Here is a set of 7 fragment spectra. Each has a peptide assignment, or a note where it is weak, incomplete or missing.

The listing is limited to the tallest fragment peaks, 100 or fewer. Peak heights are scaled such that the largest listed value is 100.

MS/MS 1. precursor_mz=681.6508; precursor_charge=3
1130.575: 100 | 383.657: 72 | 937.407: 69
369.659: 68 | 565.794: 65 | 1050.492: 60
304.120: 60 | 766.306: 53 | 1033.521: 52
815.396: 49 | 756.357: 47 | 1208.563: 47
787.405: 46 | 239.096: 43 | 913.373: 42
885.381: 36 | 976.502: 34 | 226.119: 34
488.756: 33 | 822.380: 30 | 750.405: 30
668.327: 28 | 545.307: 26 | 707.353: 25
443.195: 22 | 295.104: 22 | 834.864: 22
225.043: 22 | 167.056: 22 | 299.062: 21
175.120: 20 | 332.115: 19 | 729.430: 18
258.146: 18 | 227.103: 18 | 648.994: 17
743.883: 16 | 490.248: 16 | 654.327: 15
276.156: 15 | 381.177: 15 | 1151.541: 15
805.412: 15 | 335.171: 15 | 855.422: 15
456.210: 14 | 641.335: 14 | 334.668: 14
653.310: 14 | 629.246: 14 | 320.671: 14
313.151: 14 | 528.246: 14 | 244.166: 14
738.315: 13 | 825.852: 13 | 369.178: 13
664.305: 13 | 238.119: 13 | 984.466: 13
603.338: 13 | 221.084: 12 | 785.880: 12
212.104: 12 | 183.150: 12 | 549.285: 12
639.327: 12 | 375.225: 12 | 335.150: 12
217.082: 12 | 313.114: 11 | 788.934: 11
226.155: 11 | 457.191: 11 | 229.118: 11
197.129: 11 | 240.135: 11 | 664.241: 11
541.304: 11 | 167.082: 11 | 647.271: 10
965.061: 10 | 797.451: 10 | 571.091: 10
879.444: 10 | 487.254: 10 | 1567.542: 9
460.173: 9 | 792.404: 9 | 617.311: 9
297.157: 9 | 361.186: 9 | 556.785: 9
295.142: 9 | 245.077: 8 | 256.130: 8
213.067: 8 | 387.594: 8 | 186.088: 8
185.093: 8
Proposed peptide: T(+79.97)RSFGHFPGPEFLDVEK
Estimated confidence: good, 85%
Also possible: TRS(+79.97)FGHFPGPEFLDVEK (speculative, 10%)
The site of the modification is ambiguous.
Modified residues: phosphorylation on T1; Intensity explained: 40%; Residues whose order the peaks leave open: T1-G5, E16-K17
What each peak is, assuming the first: y(2)-H2O 258.146, y(2) 276.156, b(6)-H3PO4++ 334.668, y(3) 375.225, int PGPE 381.177, b(6)++ 383.657, b(7)++ 457.191, int PEFL 487.254, y(8)++ 488.756, y(4) 490.248, int PGPEF 528.246, y(10)-H2O++ 556.785, y(10)++ 565.794, y(5) 603.338, b(5) 629.246, y(11)++ 639.327, int PGPEFL 641.335, b(11)++ 647.271, parent-H3PO4+++ 648.994, b(6)-H3PO4 668.327, a(6) 738.315, y(6) 750.405, b(6) 766.306, b(14)-H3PO4++ 785.880, b(7)-H3PO4 815.396, b(14)++ 834.864, y(7) 879.444, a(7) 885.381, b(7) 913.373, y(8) 976.502, y(9) 1033.521, y(10) 1130.575

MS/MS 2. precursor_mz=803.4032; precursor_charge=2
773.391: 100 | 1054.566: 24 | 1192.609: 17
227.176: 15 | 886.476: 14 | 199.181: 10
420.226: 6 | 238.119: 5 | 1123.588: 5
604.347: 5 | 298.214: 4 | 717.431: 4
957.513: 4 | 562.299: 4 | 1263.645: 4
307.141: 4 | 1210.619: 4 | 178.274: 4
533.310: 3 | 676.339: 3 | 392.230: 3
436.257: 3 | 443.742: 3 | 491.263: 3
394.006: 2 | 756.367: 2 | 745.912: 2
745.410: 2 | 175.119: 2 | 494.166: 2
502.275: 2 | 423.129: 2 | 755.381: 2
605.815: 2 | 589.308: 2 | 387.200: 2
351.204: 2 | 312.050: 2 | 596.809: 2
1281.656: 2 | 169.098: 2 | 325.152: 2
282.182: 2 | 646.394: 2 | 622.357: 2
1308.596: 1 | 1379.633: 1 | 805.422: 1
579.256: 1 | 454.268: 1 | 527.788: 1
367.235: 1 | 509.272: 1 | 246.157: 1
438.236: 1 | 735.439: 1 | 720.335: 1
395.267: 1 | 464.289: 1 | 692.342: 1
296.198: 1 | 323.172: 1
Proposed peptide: LLASS(+79.97)PALPSSGAQAR
Estimated confidence: firm, 98%
Modified residues: phosphorylation on S5; Intensity explained: 72%; Residues whose order the peaks leave open: S4-S5, G12-Q14
What each peak is: int PA 169.098, y(1) 175.119, a(2) 199.181, b(2) 227.176, y(2) 246.157, int PAL 282.182, b(3) 298.214, b(4)-H2O 367.235, y(8)++ 387.200, int ASS(+79.97)P 423.129, y(9)++ 443.742, b(5)-H3PO4 454.268, y(5) 502.275, y(11)++ 527.788, y(12)-H3PO4++ 562.299, y(6) 589.308, y(13)-H3PO4++ 605.815, b(7)-H3PO4 622.357, y(7) 676.339, a(7) 692.342, b(7) 720.335, b(8)-H3PO4 735.439, y(8)-H2O 755.381, y(8)-NH3 756.367, y(8) 773.391, y(9) 886.476, y(10) 957.513, y(11) 1054.566, y(12)-H3PO4 1123.588, y(13)-H3PO4 1210.619, y(14)-H3PO4 1281.656, y(13) 1308.596, y(14) 1379.633

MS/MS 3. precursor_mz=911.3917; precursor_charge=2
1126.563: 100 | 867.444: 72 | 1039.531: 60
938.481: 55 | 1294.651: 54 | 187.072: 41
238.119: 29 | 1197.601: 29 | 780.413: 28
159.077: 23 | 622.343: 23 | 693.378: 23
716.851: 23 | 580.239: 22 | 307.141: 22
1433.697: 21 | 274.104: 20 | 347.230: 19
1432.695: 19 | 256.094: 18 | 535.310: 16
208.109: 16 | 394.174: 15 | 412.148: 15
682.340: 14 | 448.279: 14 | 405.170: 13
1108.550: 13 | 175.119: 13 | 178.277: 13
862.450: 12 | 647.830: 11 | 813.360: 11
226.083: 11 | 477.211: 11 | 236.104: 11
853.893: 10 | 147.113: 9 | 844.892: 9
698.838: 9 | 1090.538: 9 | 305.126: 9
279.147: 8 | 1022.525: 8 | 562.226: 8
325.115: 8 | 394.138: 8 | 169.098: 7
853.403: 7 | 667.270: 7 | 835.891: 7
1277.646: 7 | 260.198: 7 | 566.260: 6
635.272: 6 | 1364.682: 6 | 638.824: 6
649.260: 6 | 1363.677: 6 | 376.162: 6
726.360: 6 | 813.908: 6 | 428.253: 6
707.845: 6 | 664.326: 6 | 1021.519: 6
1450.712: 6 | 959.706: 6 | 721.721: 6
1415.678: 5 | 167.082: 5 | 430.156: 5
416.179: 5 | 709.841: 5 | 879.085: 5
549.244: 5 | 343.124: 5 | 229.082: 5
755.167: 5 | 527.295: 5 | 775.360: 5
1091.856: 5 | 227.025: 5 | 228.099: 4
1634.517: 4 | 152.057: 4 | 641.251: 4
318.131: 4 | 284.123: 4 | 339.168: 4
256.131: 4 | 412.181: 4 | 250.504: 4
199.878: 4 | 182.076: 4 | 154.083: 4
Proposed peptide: DASSS(+79.97)PASTASSASSTSLK
Estimated confidence: good, 95%
Modified residues: phosphorylation on S5; Intensity explained: 58%; Residues whose order the peaks leave open: D1-A2, S4-S5
What each peak is: y(1) 147.113, a(2) 159.077, int PA 169.098, b(2) 187.072, int PAS-H2O 238.119, b(3)-H2O 256.094, int PAS 256.131, y(2) 260.198, b(3) 274.104, b(4)-H2O 343.124, y(3) 347.230, b(5)-H3PO4 430.156, y(4) 448.279, y(5) 535.310, y(6) 622.343, y(14)-H2O++ 638.824, y(14)++ 647.830, y(15)-H3PO4++ 682.340, y(7) 693.378, y(8) 780.413, y(9) 867.444, y(10) 938.481, y(11)-H2O 1021.519, y(11) 1039.531, y(12)-H2O 1108.550, y(12) 1126.563, y(13) 1197.601, y(14) 1294.651, y(15)-H3PO4 1363.677, y(15)-H3PO4 isotope 1364.682, y(16)-H3PO4 1450.712

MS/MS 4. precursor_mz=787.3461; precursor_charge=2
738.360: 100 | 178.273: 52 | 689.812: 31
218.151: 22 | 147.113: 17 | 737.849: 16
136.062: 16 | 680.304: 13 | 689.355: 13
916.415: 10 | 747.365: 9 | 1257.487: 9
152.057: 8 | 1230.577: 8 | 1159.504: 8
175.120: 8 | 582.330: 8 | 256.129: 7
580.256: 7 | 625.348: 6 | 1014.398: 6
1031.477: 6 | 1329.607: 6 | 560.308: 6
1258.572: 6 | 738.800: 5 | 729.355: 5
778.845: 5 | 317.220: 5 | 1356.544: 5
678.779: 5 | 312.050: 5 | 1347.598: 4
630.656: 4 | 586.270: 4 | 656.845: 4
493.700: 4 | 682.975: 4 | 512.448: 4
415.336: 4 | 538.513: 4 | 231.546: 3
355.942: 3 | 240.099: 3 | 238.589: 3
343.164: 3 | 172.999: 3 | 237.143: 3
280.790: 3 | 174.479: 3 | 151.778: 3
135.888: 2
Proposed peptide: unidentified

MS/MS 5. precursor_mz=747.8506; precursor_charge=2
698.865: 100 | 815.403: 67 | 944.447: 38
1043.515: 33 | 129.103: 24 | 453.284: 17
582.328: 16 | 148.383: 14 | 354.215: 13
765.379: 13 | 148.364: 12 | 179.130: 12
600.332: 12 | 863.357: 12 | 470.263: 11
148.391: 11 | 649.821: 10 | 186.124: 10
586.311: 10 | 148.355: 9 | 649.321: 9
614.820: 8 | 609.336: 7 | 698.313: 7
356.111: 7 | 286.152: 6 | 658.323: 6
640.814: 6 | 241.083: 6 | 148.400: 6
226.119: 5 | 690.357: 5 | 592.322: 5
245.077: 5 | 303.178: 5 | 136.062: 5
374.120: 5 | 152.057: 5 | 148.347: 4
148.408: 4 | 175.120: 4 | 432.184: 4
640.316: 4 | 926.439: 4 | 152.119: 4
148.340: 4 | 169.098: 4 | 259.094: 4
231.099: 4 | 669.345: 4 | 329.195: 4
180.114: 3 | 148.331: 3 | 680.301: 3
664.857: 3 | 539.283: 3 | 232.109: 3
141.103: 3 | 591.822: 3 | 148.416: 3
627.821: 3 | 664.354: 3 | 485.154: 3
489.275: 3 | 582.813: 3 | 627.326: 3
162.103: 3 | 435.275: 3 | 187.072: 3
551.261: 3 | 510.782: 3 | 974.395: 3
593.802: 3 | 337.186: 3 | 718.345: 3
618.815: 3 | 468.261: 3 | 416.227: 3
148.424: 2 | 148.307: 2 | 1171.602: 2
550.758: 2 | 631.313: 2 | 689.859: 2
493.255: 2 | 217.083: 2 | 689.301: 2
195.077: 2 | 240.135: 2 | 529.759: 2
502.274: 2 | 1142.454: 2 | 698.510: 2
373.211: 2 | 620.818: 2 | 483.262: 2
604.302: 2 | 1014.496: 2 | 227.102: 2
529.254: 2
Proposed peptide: S(+79.97)VGKVEPSSQSPGR
Estimated confidence: firm, 99%
Modified residues: phosphorylation on S1; Intensity explained: 49%; Residues whose order the peaks leave open: S9-Q10, P12-G13
What each peak is: b(2)-H3PO4 169.098, y(1) 175.120, int GK 186.124, b(3)-H3PO4 226.119, int EP 227.102, y(3) 329.195, b(4)-H3PO4 354.215, y(4) 416.227, b(5)-H3PO4 453.284, b(5) 551.261, b(6)-H3PO4 582.328, y(11)++ 586.311, y(12)++ 614.820, y(6) 631.313, y(13)++ 664.354, y(13)++ isotope 664.857, b(6) 680.301, parent-H3PO4++ 698.865, y(7) 718.345, y(8) 815.403, y(9)-H2O 926.439, y(9) 944.447, y(10) 1043.515, y(11) 1171.602

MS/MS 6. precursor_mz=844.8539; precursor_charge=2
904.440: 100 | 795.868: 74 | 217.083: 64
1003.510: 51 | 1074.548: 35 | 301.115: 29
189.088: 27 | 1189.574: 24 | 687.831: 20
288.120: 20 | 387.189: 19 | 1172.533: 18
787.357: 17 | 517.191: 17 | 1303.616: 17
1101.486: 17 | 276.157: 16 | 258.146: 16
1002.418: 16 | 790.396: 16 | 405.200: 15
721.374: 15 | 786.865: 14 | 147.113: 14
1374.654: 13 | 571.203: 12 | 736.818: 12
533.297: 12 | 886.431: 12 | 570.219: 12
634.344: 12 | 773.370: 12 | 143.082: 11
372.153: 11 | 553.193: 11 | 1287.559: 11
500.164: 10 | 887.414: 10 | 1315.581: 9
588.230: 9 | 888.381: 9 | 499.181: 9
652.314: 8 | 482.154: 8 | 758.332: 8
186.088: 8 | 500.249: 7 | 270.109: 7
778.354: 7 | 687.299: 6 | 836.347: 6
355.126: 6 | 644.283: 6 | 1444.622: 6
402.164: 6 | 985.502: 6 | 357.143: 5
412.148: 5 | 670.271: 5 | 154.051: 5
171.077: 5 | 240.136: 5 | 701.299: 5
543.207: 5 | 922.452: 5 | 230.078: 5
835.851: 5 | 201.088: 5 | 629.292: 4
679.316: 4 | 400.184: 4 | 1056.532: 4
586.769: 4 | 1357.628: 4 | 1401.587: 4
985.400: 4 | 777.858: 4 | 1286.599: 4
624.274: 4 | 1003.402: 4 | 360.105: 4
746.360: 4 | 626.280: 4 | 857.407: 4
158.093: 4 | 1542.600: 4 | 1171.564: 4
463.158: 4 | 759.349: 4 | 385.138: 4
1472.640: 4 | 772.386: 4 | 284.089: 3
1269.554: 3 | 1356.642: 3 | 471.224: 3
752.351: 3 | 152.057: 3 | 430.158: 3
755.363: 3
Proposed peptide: SEANDAVNS(+79.97)STKEEK
Estimated confidence: good, 95%
Also possible: SEANDAVNSS(+79.97)TKEEK (speculative, 5%)
The site of the modification is ambiguous.
Modified residues: phosphorylation on S9; Intensity explained: 79%; Residues whose order the peaks leave open: S1-E2
What each peak is, assuming the first: y(1) 147.113, int AN-CO 158.093, int AN 186.088, a(2) 189.088, int EA 201.088, b(2) 217.083, int ND 230.078, y(2)-H2O 258.146, b(3)-H2O 270.109, y(2) 276.157, b(3) 288.120, int AND 301.115, int ANDA 372.153, b(4)-NH3 385.138, y(3)-H2O 387.189, int NDAV 400.184, b(4) 402.164, y(3) 405.200, int EAND 430.158, b(5)-H2O 499.181, b(5)-NH3 500.164, b(5) 517.191, y(4) 533.297, b(6)-H2O 570.219, b(6)-NH3 571.203, y(10)++ 586.769, b(6) 588.230, y(5) 634.344, y(11)++ 644.283, y(12)-H3PO4++ 652.314, b(7)-NH3 670.271, b(7) 687.299, y(13)-H3PO4++ 687.831, y(12)++ 701.299, y(6) 721.374, y(13)++ 736.818, y(14)-H3PO4++ 752.351, y(7)-H3PO4 790.396, parent-H3PO4++ 795.868, parent-H2O++ 835.851, parent-NH3++ 836.347, y(7) 888.381, y(8)-H3PO4 904.440, y(8)-NH3 985.400, y(8) 1002.418, y(9)-H3PO4 1003.510, y(10)-H3PO4 1074.548, y(9) 1101.486, y(10) 1172.533, y(11)-H3PO4 1189.574, y(11)-H2O 1269.554, y(11) 1287.559, y(12)-H3PO4 1303.616, b(13)-H3PO4 1315.581, y(13)-H3PO4 1374.654, y(12) 1401.587, b(14)-H3PO4 1444.622, y(13) 1472.640, b(14) 1542.600

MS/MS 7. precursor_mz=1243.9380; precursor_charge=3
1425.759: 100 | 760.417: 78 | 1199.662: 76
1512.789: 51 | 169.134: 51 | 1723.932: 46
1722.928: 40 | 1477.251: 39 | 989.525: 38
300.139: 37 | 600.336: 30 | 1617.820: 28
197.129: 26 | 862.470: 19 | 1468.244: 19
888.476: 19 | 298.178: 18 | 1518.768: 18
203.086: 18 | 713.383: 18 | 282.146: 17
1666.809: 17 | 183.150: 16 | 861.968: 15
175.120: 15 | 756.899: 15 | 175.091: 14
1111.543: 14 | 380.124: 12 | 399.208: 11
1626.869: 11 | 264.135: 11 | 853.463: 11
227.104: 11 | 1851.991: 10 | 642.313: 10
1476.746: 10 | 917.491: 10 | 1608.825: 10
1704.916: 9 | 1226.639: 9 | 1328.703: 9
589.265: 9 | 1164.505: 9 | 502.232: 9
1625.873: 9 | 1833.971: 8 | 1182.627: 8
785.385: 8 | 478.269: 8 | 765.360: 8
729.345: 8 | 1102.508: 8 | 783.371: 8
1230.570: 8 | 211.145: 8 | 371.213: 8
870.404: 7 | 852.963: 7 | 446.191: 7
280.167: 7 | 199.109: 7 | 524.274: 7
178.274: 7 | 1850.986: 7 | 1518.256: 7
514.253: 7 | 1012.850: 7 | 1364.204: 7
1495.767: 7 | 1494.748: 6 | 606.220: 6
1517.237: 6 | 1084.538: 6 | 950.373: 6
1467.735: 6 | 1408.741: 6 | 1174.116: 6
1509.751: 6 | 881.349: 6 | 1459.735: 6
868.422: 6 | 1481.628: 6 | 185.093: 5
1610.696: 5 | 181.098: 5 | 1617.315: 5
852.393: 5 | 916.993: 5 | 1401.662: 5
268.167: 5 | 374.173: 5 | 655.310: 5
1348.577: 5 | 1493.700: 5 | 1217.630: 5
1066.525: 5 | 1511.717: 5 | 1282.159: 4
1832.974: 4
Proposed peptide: AMPVPTTPEFQS(+79.97)PVTTDQPISPEPITQPSC(+57.02)IKR
Estimated confidence: tentative, 60%
Also possible: AMPVPTT(+79.97)PEFQSPVTTDQPISPEPITQPSC(+57.02)IKR (speculative, 30%)
The site of the modification is ambiguous.
What each peak is, assuming the first: int PV-CO 169.134, a(2) 175.091, y(1) 175.120, int PT-H2O 181.098, int PI-CO 183.150, int SP 185.093, int PV 197.129, int PT 199.109, b(2) 203.086, int PI 211.145, int PE 227.104, int VPT-H2O 280.167, int VPT 298.178, b(3) 300.139, a(4) 371.213, int PEF 374.173, b(4) 399.208, int TTDQ 446.191, int PEFQ 502.232, int PVTTD 514.253, int PISPE 524.274, y(10)++ 600.336, int PVTTDQ 642.313, y(12)++ 713.383, y(13)++ 756.899, y(6) 760.417, y(15)-H2O++ 852.963, y(15)-NH3++ 853.463, y(15)++ 861.968, y(15)++ isotope 862.470, y(7) 888.476, y(16)-H2O++ 916.993, y(16)-NH3++ 917.491, y(8) 989.525, y(21)-NH3++ 1174.116, y(21)++ 1182.627, y(10) 1199.662, y(11) 1328.703, b(12)-H2O 1348.577, y(12)-NH3 1408.741, y(12) 1425.759, y(26)-H3PO4++ 1467.735, y(26)-H3PO4++ isotope 1468.244, y(13)-NH3 1495.767, y(13) 1512.789, y(27)-H3PO4++ 1518.256, y(27)-H3PO4++ isotope 1518.768, y(29)-H3PO4++ 1617.315, y(14) 1625.873, y(14) isotope 1626.869, b(16)-H3PO4 1666.809, y(15)-H2O 1704.916, y(15) 1722.928, y(15) isotope 1723.932, y(16)-H2O 1832.974, y(16)-NH3 1833.971, y(16) 1850.986, y(16) isotope 1851.991

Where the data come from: Organisms in this study: Saccharomyces cerevisiae and Homo sapiens. The instrument in this experiment was Orbitrap Fusion Lumos.